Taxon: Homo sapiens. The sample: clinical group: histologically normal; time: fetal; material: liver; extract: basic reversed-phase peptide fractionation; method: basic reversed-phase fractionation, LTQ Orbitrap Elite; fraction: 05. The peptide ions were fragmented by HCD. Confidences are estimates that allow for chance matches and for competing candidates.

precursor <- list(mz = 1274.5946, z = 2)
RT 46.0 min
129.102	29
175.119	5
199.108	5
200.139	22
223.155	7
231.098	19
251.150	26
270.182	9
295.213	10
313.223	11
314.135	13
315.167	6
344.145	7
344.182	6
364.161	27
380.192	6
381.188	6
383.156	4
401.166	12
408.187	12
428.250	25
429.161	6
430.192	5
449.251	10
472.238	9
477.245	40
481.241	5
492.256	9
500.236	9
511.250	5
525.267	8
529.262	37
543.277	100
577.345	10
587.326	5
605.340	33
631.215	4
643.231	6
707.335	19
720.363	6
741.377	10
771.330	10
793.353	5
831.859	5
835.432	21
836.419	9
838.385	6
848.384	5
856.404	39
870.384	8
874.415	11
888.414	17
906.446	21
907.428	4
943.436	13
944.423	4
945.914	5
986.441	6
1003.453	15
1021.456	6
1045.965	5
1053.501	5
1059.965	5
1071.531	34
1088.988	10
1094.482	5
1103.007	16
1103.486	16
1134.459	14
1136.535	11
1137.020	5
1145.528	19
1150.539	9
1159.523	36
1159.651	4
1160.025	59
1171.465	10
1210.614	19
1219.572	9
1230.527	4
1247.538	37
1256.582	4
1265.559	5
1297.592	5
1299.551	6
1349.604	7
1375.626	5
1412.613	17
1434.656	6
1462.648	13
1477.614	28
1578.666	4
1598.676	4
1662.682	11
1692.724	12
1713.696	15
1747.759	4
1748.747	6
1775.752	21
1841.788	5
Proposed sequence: AKIDDPTDSKPEDWDKPEHIPD (prob. 99%)
Monoisotopic mass: 2547.1765 Da; Matched intensity: 44%; Backbone bonds with an ion: 14 of 21; Taxon: Homo sapiens; Residues the ladder does not order: A1-K2, P6-T7, P11-D13, W14-D15, P17-E18, P21-D22
Annotation: b5 (543.277); internal PEHI (477.245); b8 (856.404); internal PTDSK (529.262); b10 (1071.531); internal PEH (364.161); b4 (428.250); b2 (200.139); y7 (835.432); y6 (707.335); y2 (231.098); b19^2+ (1103.007); y17^2+ (1003.453); b9 (943.436); internal DPT (314.135); internal PTDS (401.166); y9 (1136.535); b3 (313.223); internal PEDWDK (771.330); b7 (741.377); b3-H2O (295.213); b20-H2O^2+ (1150.539); internal KPEH (492.256); internal KIDD (472.238); b5-H2O (525.267); internal IDD (344.145); internal DDPT (429.161); internal EHI (380.192); internal PEDWD (643.231); y3 (344.182); b15-H2O^2+ (848.384); y4 (481.241)